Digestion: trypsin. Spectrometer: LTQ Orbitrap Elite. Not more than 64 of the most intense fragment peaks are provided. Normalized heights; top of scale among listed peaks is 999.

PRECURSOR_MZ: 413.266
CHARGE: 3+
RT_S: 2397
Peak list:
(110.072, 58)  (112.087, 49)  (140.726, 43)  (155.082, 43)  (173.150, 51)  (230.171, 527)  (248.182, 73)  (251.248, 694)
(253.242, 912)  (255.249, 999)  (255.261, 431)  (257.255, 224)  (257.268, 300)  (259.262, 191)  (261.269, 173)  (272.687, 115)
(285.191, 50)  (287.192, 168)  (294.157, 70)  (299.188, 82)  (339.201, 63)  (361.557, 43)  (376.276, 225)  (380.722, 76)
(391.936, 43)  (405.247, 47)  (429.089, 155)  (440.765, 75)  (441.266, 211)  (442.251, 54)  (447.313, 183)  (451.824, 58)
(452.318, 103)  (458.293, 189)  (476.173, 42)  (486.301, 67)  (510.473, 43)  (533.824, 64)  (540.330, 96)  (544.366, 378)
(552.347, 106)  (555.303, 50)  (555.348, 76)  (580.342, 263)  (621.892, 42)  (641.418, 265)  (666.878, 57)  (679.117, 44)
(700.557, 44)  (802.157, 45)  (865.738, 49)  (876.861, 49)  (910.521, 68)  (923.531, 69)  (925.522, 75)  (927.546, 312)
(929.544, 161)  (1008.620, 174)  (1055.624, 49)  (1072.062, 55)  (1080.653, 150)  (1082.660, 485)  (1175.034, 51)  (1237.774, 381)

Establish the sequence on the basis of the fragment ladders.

The precursor appears at m/z 413.266 with charge 3+; its neutral mass is 1236.776 Da.

y fragments, read from the C-terminus, starting with one water and one proton (19.018):
y1 376.276: +357.258 = K(+229.16)
y2 447.313: +71.037 = A
y3 544.366: +97.053 = P
y4 641.418: +97.052 = P
Step from the last y ion to MH+: 596.37 = a gap (residues unknown)

b ladder from the N-terminus, baseline proton = 1.007:
b1 287.192: +286.185 = G with the terminal +229.16
b3 441.266: +154.074 = a gap consistent with G + P

From b 441.266, y 641.418 and the neutral mass: 156.11 = R

That gives [TMT6plex]-G{154.074}RPPAK[TMT6plex]; these steps do not settle the rest.

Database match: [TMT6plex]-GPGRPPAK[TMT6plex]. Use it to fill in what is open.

154.074: PG, 154.074 by calculation
Its calculated mass is 1236.771 Da, and the precursor gives 1236.776.

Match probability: 0.99
Marked peaks: {"immonium R-NH3": 112.087, "whole tag": 230.171, "y3++": 272.687, "b1": 287.192, "b4++": 299.188, "b5-NH3++": 339.201, "y1": 376.276, "b3": 441.266, "y2": 447.313, "y3": 544.366, "b4-NH3": 580.342, "y4": 641.418, "precursor": 1237.774}